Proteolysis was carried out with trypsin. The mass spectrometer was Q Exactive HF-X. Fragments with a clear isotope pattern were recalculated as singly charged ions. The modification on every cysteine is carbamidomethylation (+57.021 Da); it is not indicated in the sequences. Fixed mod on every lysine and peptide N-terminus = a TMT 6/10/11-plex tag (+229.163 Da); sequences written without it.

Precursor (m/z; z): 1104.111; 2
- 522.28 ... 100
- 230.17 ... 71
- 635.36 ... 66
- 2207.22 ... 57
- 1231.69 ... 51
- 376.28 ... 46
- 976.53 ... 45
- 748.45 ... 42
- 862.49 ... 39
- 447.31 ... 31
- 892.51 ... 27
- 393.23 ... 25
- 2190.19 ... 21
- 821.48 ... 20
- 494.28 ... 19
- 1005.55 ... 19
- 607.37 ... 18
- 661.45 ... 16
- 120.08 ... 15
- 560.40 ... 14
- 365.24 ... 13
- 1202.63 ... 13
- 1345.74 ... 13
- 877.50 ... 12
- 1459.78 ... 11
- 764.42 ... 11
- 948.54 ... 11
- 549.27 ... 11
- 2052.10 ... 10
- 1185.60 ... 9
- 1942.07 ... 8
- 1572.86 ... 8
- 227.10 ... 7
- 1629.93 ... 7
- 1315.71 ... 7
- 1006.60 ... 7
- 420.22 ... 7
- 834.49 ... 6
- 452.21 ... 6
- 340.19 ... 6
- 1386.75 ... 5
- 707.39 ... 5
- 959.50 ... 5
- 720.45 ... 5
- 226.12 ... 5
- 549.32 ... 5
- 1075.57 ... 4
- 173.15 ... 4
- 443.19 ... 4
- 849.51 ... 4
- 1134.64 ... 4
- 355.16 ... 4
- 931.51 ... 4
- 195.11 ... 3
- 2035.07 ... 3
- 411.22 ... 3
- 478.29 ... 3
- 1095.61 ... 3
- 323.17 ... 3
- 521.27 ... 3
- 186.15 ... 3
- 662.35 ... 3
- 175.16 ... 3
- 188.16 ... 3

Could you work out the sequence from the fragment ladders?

The neutral mass calculated from the precursor m/z 1104.111 and charge 2+ is 2206.207 Da.

y series, C-terminal residue first, counted from water plus a proton (19.018):
y1 376.28: +357.26 = K(+229.16)
y2 447.31: +71.03 = A
y3 560.40: +113.09 = L/I
y4 661.45: +101.05 = T
y5 821.48: +160.03 = C(+57.02)
y6 892.51: +71.03 = A
y8 1134.64: +242.13 = a gap, perhaps E + L/I
y9 1231.69: +97.05 = P
y10 1345.74: +114.05 = N
y11 1459.78: +114.04 = N
y12 1572.86: +113.08 = L/I
Interval from the last y ion to the full peptide (MH+): 634.35 = a gap of unknown composition

For the b series, read from the N-terminus and start from a proton (1.007):
b1 393.23: +392.22 = Y with the terminal +229.16
b2 522.28: +129.05 = E
b3 635.36: +113.08 = L/I
b4 748.45: +113.09 = L/I
b5 862.49: +114.04 = N
b6 976.53: +114.04 = N
b8 1202.63: +226.10 = a gap, perhaps E + P
b9 1315.71: +113.08 = L/I
b10 1386.75: +71.04 = A

Joining the ladders at b 1202.63 and y 1134.64: 129.05 = E

The peptide that matches is YEILNNPELACTLAK, with a calculated mass of 2206.207 Da. The steps do not tell L from I, so the letters chosen there are not shown by the ladders.

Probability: 99%
Fragment annotation: internal-PE = 227.10 | whole tag = 230.17 | internal-PEL = 340.19 | a1 = 365.24 | y1 = 376.28 | b1 = 393.23 | internal-PELA = 411.22 | y2 = 447.31 | a2 = 494.28 | b2 = 522.28 | y3 = 560.40 | a3 = 607.37 | b3 = 635.36 | y4 = 661.45 | a4 = 720.45 | b4 = 748.45 | y5 = 821.48 | a5 = 834.49 | b5 = 862.49 | y6 = 892.51 | a6 = 948.54 | b6-17 = 959.50 | b6 = 976.53 | prec-17(2+) = 1095.61 | y8 = 1134.64 | b8-17 = 1185.60 | b8 = 1202.63 | y9 = 1231.69 | b9 = 1315.71 | y10 = 1345.74 | b10 = 1386.75 | y11 = 1459.78 | y12 = 1572.86 | prec = 2207.22